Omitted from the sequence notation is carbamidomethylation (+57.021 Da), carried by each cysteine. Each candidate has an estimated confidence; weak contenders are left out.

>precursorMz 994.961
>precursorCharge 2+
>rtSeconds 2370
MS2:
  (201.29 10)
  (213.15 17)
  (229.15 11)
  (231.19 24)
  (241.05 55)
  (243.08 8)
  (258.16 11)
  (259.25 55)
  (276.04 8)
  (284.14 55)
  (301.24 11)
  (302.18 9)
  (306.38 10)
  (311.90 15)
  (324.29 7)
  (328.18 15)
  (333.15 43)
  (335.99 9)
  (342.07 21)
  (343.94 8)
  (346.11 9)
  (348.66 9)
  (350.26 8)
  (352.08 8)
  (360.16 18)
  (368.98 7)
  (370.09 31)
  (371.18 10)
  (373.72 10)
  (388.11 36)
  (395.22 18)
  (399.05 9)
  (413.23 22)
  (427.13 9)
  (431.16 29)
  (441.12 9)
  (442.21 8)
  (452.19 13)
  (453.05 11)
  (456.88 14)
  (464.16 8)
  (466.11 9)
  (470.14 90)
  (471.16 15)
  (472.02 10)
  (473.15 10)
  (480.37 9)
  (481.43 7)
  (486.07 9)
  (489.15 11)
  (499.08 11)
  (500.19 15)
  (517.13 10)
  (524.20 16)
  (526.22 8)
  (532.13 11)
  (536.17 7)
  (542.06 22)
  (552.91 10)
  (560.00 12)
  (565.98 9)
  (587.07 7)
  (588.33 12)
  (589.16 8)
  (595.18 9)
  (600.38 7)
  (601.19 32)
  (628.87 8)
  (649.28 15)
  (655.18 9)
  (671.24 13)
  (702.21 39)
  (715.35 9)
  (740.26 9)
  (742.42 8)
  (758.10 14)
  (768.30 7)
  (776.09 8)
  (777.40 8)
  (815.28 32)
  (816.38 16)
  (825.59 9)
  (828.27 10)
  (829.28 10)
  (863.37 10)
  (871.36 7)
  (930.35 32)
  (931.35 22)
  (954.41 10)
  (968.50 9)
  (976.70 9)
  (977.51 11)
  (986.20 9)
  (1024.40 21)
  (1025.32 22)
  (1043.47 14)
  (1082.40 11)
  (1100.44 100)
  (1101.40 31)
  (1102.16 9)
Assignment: ATEEEESLGLDLTMHGEK
Estimated confidence: confident
Other possibilities: none
Chemical formula: C82H133N21O34S
Explained intensity: 40%
From protein: Ammonium transporter (nrgA, Q07429)
Residues: 381-398
Taxon: Bacillus subtilis
Residues whose order the peaks leave open: A1-E4, E6-S7, E17-K18
Identified fragments:
ion	m/z
y2	276.04
b3-18	284.14
y3	333.15
b4	431.16
y4-18	452.19
y4	470.14
y4 M+1	471.16
a5	532.13
b5-18	542.06
b5	560.00
y5	601.19
b6-18	671.24
y6	702.21
y13^2+	715.35
b7	776.09
y7	815.28
y7 M+1	816.38
b8-18	871.36
y8	930.35
y8 M+1	931.35
y9	1043.47
y10	1100.44
y10 M+1	1101.40

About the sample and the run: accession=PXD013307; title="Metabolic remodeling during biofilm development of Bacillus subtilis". This sample is of Bacillus subtilis subsp. subtilis NCIB 3610 = ATCC 6051 = DSM 10 origin. Recorded for this sample: strain: NCIB 3610; material: pellicle biofilm cells; time: 32 h. Digestion was done with trypsin. Fragmentation | HCD. Fragment m/z values are accurate only to about 0.5.